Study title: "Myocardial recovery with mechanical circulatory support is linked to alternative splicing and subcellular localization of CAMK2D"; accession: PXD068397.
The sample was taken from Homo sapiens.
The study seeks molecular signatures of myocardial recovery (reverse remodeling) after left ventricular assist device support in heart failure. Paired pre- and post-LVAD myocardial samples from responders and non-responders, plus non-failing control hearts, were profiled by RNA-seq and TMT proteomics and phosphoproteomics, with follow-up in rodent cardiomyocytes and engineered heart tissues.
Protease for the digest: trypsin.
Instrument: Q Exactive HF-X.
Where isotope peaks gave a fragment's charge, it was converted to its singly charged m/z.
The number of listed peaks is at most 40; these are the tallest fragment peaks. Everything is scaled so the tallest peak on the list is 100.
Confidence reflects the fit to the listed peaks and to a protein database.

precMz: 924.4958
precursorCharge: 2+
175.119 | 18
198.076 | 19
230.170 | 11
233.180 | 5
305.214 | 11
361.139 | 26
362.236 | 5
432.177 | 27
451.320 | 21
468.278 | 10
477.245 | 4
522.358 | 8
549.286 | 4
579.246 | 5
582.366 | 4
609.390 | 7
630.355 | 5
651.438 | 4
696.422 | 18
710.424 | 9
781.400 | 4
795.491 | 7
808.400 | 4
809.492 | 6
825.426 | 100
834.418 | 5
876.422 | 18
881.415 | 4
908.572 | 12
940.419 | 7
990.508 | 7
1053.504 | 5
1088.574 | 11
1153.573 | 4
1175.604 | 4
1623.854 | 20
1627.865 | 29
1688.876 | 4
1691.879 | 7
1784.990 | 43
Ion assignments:
305.214	intact tag
362.236	b1
451.320	y1
522.358	y2
609.390	y3
696.422	y4
795.491	y5
876.422	b7-CH4SO
908.572	y6
940.419	b7
1053.504	b8
1088.574	b9-CH4SO
1175.604	b10-CH4SO
Likeliest peptide: [TMTpro]-GMGGAM[Oxidation]DLVSSAK[TMTpro] (confidence 0.70); else [TMTpro]-GM[Oxidation]GGAMDLVSSAK[TMTpro] (confidence 0.30)
The doubt is over which residue is modified.
Protein match: Succinyl-CoA:3-ketoacid coenzyme A transferase 1, mitochondrial (OXCT1, P55809)
Residues: 422-434
Species: Homo sapiens